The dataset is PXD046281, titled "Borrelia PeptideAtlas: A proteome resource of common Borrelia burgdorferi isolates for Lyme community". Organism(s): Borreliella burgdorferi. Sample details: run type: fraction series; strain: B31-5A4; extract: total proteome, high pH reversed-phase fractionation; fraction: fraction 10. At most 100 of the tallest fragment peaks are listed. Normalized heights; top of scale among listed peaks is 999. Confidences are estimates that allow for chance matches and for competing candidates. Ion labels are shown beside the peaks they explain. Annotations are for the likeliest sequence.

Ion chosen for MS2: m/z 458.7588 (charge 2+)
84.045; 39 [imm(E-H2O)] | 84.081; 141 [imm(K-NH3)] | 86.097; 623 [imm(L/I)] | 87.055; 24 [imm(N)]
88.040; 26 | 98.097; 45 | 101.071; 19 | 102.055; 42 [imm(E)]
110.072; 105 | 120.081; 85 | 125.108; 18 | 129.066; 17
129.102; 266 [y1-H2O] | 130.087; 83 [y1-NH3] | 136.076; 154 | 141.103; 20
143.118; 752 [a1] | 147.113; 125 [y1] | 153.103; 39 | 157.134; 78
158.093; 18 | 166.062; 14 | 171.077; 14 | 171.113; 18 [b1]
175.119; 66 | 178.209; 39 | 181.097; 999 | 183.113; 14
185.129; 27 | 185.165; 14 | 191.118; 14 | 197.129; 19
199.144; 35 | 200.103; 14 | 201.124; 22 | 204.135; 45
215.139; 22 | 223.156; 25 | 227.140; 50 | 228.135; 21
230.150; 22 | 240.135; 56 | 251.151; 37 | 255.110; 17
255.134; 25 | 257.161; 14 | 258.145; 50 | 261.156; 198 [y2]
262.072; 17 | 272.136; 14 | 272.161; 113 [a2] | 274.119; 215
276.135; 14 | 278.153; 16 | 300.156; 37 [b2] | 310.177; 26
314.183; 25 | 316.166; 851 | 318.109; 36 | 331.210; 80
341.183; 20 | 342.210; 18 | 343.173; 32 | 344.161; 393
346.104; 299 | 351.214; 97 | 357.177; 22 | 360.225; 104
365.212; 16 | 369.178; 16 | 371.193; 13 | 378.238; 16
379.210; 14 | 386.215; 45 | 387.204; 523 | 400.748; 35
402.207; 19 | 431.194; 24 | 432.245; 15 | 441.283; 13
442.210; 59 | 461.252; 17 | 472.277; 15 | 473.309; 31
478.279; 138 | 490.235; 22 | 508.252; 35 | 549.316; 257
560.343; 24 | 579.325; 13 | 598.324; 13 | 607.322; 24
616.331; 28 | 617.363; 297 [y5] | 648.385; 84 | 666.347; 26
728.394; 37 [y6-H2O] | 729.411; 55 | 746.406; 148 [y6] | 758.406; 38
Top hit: [Acetyl]-KEN[Deamidated]KLNK [98%]
Mods: acetylation on the N-terminus and deamidation on N3 | Chemical formula: C39H69N11O14 | Monoisotopic mass: 915.5025 Da | Error: +0.5 ppm | Matched intensity: 32% | Observed mass: 915.503 Da | Residues whose order the peaks leave open: N3-L5